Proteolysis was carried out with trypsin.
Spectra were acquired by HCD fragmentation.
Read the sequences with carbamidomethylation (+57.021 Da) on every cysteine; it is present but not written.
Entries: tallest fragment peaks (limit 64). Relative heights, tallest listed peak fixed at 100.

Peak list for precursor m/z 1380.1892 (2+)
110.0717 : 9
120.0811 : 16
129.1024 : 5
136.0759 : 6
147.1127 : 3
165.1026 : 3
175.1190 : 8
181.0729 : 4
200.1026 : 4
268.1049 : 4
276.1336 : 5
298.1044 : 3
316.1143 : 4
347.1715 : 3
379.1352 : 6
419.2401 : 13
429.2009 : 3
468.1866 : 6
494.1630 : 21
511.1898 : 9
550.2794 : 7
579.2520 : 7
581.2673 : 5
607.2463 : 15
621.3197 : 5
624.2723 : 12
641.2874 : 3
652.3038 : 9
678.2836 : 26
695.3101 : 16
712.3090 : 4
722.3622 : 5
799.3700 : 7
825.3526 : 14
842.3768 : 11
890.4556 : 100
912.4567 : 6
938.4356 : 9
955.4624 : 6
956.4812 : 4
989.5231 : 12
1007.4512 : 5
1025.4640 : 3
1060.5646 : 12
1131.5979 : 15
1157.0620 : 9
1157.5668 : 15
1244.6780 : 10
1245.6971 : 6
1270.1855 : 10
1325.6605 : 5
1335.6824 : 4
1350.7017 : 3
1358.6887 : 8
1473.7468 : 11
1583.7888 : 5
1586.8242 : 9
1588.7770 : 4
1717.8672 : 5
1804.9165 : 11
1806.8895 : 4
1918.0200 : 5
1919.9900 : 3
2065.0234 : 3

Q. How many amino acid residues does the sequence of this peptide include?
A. Its length is 25 residues.

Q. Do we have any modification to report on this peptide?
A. Yes, the following: carbamylation on the N-terminus.

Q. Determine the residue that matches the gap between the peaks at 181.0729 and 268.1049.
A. Between the peaks lies a gap of 87.0320, matching serine (S), for which the residue mass is 87.0320.

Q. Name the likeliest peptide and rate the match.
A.
  [+43.0058]-HSQDLAFLSMLNDIAAVPATAMPFR, probability 0.99

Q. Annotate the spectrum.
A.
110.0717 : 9 [imm. H]
120.0811 : 16 [imm. F]
129.1024 : 5 [?]
136.0759 : 6 [?]
147.1127 : 3 [?]
165.1026 : 3 [?]
175.1190 : 8 [y1]
181.0729 : 4 [b1]
200.1026 : 4 [?]
268.1049 : 4 [b2]
276.1336 : 5 [?]
298.1044 : 3 [?]
316.1143 : 4 [?]
347.1715 : 3 [?]
379.1352 : 6 [b3-NH3]
419.2401 : 13 [y3]
429.2009 : 3 [?]
468.1866 : 6 [?]
494.1630 : 21 [b4-NH3]
511.1898 : 9 [b4]
550.2794 : 7 [y4]
579.2520 : 7 [?]
581.2673 : 5 [?]
607.2463 : 15 [b5-NH3]
621.3197 : 5 [y5]
624.2723 : 12 [b5]
641.2874 : 3 [?]
652.3038 : 9 [?]
678.2836 : 26 [b6-NH3]
695.3101 : 16 [b6]
712.3090 : 4 [?]
722.3622 : 5 [y6]
799.3700 : 7 [?]
825.3526 : 14 [b7-NH3]
842.3768 : 11 [b7]
890.4556 : 100 [y8]
912.4567 : 6 [?]
938.4356 : 9 [b8-NH3]
955.4624 : 6 [b8]
956.4812 : 4 [?]
989.5231 : 12 [y9]
1007.4512 : 5 [?]
1025.4640 : 3 [b9-NH3]
1060.5646 : 12 [y10]
1131.5979 : 15 [y11]
1157.0620 : 9 [?]
1157.5668 : 15 [?]
1244.6780 : 10 [y12]
1245.6971 : 6 [?]
1270.1855 : 10 [?]
1325.6605 : 5 [?]
1335.6824 : 4 [?]
1350.7017 : 3 [?]
1358.6887 : 8 [?]
1473.7468 : 11 [y14]
1583.7888 : 5 [?]
1586.8242 : 9 [y15]
1588.7770 : 4 [?]
1717.8672 : 5 [y16]
1804.9165 : 11 [y17]
1806.8895 : 4 [?]
1918.0200 : 5 [y18]
1919.9900 : 3 [?]
2065.0234 : 3 [?]

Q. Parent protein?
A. Fatty acid synthase (FASN, P49327), residues 444 to 468.

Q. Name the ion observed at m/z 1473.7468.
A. The peak at m/z 1473.7468 comes from y14, that is, the last 14 residues (NDIAAVPATAMPFR), charge 1+.